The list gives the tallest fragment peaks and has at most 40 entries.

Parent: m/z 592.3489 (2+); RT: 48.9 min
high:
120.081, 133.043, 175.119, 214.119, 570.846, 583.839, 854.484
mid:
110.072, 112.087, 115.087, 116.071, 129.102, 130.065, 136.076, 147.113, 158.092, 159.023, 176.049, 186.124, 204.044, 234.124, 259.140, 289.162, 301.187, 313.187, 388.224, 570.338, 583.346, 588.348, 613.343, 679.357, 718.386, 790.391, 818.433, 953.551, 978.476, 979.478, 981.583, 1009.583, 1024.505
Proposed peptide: [+43.0058]-GLVGSRPVVTR, very weak
What each peak is: 112.087 [imm. R-NH3], 158.092 [y1-NH3], 175.119 [y1], 186.124 [a2], 214.119 [b2], 259.140 [y2-NH3], 313.187 [b3], 583.346 [p-H2O++], 583.839 [p-NH3++], 613.343 [b6], 854.484 [y8-NH3], 953.551 [y9-NH3], 981.583 [a10], 1009.583 [b10]

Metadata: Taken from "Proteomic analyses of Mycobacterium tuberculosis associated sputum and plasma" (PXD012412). Species in the dataset: Mycobacterium tuberculosis and Homo sapiens. Experimental condition: extract: FASP tryptic digest. Protease for the digest: trypsin. The instrument in this experiment was Q Exactive; ions were fragmented by HCD.